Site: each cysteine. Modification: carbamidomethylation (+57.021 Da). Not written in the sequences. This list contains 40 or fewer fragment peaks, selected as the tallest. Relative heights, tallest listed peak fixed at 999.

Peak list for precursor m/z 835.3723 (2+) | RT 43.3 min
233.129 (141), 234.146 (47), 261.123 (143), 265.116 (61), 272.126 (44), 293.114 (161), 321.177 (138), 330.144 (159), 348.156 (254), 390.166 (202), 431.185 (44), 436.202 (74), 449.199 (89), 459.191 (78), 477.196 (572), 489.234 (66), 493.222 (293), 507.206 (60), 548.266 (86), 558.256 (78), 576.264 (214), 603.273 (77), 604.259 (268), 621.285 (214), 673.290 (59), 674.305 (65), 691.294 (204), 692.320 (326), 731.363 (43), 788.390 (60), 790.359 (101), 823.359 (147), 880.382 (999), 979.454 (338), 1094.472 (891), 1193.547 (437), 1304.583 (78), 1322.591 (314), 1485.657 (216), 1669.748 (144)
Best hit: SPYEVDVGMAQGDSSK, probability 99%
Modified residues: none | Molecular formula: C69H108N18O28S | Theoretical neutral mass: 1668.7301 Da | Mass error: -0.0 ppm | Matched intensity: 97% | Cleavages seen: 13 of 15 | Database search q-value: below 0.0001 | Residues whose order the peaks leave open: S1-P2, S15-K16
Annotation: y2 234.146, y3 321.177, y4 436.202, y5 493.222, y6 621.285, y7 692.320, y8 823.359, y9 880.382, y10 979.454, y11 1094.472, y12 1193.547, y13 1322.591, y14 1485.657, b3 348.156, b4 477.196, b5 576.264, b6 691.294, b7 790.359, y6-H2O 603.273, y6-NH3 604.259, y7-H2O 674.305, y13-H2O 1304.583, b3-H2O 330.144, b4-H2O 459.191, b5-H2O 558.256, b6-H2O 673.290, a4 449.199, precursor 1669.748, PY-CO internal 233.129, PY internal 261.123, YE-CO internal 265.116, DVG internal 272.126, YE internal 293.114, PYE internal 390.166, PYEV internal 489.234, YEVD internal 507.206

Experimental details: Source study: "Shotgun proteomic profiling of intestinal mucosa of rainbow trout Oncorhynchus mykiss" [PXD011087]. The biological source of the sample is Oncorhynchus mykiss. The sample: material: posterior intestinal mucosa; treatment: mock exposure (sterile tryptic soya broth); time: 3 days post exposure; extract: FASP tryptic digest. Protease: trypsin. Analysis was carried out on TripleTOF 5600.